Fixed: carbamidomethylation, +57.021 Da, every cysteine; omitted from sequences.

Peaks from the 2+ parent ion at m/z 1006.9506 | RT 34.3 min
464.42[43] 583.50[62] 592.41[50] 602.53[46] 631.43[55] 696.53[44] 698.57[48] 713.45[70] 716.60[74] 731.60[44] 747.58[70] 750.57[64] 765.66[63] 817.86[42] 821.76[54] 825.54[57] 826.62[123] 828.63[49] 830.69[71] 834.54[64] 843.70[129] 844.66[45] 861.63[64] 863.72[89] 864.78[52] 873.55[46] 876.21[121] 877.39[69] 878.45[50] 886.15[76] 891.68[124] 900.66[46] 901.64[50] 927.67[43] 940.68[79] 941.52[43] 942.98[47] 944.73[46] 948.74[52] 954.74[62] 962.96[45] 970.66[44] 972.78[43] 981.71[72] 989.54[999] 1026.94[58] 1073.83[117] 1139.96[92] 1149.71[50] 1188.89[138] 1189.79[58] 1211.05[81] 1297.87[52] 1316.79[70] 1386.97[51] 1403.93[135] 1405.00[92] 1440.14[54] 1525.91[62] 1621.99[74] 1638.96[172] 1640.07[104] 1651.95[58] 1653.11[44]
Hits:
- DFVTFSQDENNNNINNK (confidence 99%)
Chemical formula: C84H125N25O33; Intensity explained: 36%; Cleavages seen: 12 of 16; Source protein: Peptide deformylase (def, A0AAE2JTC8); Position in protein: 52-68; Neutral mass: 2011.887 Da
Annotation:
1638.96  b14
1188.89  y10
1403.93  y12
826.62  y14++
876.21  y15++
1073.83  y9
1640.07  b14 13C
1405.00  y12 13C
940.68  b8
716.60  y6
1621.99  b14-NH3
830.69  y7
1316.79  y11
1525.91  b13
1651.95  y14
1189.79  y10 13C
825.54  b7
1297.87  b11
698.57  y6-H2O
602.53  y5
944.73  y8
1653.11  y14 13C
941.52  b8 13C
927.67  y8-NH3

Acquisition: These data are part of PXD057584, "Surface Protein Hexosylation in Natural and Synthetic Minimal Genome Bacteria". Species listed for the study: Mycoplasmoides genitalium G37 and Mycoplasma mycoides subsp. capri str. GM12. Experimental condition: strain: JCVI-Syn3A; material: membrane-enriched cell fraction; genotype: synthetic minimal genome; medium: SP4 medium with 3 mg/mL maltose; time: stationary phase; extract: trypsin/Lys-C digest, C18 cleanup. Proteins were subjected to digestion with trypsin. Recorded on LTQ Orbitrap Velos Pro. Low-resolution MS/MS; allow 0.5 m/z on fragment masses.